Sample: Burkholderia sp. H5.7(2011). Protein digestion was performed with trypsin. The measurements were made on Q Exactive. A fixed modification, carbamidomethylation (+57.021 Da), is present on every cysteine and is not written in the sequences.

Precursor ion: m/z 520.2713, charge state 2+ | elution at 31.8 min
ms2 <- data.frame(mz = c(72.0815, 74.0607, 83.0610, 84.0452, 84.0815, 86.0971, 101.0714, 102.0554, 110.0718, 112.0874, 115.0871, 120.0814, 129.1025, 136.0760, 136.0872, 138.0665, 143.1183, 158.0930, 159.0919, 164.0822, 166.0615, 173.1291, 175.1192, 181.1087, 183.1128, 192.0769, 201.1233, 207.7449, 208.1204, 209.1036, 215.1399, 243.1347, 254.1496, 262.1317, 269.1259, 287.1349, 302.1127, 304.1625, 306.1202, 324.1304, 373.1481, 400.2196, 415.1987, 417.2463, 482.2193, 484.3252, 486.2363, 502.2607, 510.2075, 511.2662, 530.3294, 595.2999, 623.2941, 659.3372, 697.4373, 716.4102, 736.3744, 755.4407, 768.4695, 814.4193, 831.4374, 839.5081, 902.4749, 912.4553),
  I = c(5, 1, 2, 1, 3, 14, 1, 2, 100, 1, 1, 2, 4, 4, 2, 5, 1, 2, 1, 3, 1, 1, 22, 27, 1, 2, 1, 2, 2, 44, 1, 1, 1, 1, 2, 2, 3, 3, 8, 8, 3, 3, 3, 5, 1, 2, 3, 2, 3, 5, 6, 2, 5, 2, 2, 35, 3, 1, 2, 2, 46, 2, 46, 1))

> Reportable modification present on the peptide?
No reportable modification.

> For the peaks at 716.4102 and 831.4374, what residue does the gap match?
The gap amounts to 115.0272; the matching residue is aspartate (D) at residue mass 115.0269.

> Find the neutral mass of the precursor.
Evaluating 2 × (m/z − 1.00728) gives 1038.528 Da.

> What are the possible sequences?
1) HADWLIER [good]

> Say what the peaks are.
imm E-H2O = 84.0452; imm L/I = 86.0971; imm E = 102.0554; imm H = 110.0718; imm R-NH3 = 112.0874; y1-NH3 = 158.0930; imm W = 159.0919; y1 = 175.1192; a2 = 181.1087; b2 = 209.1036; internal-IE-CO = 215.1399; internal-IE = 243.1347; y2-NH3 = 287.1349; internal-DW = 302.1127; y2 = 304.1625; b3-H2O = 306.1202; b3 = 324.1304; internal-ADW = 373.1481; y3-NH3 = 400.2196; internal-DWL = 415.1987; y3 = 417.2463; internal-ADWL = 486.2363; b4 = 510.2075; p-H2O²⁺ = 511.2662; y4 = 530.3294; a5 = 595.2999; b5 = 623.2941; y5 = 716.4102; b6 = 736.3744; y6 = 831.4374; y7 = 902.4749

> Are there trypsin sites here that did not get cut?
No.

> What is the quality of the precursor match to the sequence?
Since the calculated m/z is 520.2696, the error works out to +3.2 ppm.

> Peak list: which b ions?
b2, b3, b4, b5 and b6.